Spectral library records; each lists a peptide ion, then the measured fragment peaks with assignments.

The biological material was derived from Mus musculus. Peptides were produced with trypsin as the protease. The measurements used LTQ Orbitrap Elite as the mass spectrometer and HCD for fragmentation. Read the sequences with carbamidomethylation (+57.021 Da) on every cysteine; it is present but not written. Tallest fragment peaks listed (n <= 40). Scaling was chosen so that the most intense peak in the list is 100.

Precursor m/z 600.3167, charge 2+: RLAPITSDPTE
120.081:6;124.738:4;127.813:5
129.102:12;136.062:13;136.075:8
148.060:14 = y1;152.056:17;171.112:8 = int. PT-CO
181.551:73;182.885:6;199.107:21 = int. PT
211.304:6;249.108:11 = y2;326.713:7 = b6(2+)
328.149:18 = y3-H2O;341.228:17 = b3;346.161:63 = y3
476.765:8;483.275:42;526.788:11 = b10(2+)
547.261:8;551.366:18 = b5;582.301:13
591.311:39 = precursor-H2O(2+);652.412:16 = b6;654.703:7
739.451:12 = b7;755.414:7;854.471:100 = b8
1052.588:8
Assignment confidence: firm

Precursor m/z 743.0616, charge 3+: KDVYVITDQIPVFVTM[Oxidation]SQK
169.133:12 = int. PV-CO;181.554:53;197.129:15 = int. PV
244.094:5 = int. DQ;281.052:9;299.062:30
301.060:10;344.200:7 = int. PVF;345.138:5 = int. TDQ
359.029:6;397.185:8;416.041:5
458.229:6;517.765:5 = y9-H2O(2+);526.776:99 = y9(2+)
531.776:11 = b9(2+);605.327:13 = b5;610.289:13 = y5
610.944:6;637.351:5;709.357:11 = y6
709.873:6;718.412:18 = b6;728.412:6
819.461:8 = b7;856.420:39 = y7;891.458:8
913.967:5;928.536:8;946.518:5
955.499:7 = y8;988.545:16 = y9-CH4SO;1015.561:18
1052.544:100 = y9;1062.546:63 = b9;1064.529:5
1175.628:48 = b10;1193.601:5;1437.890:5
1766.618:5
Assignment confidence: firm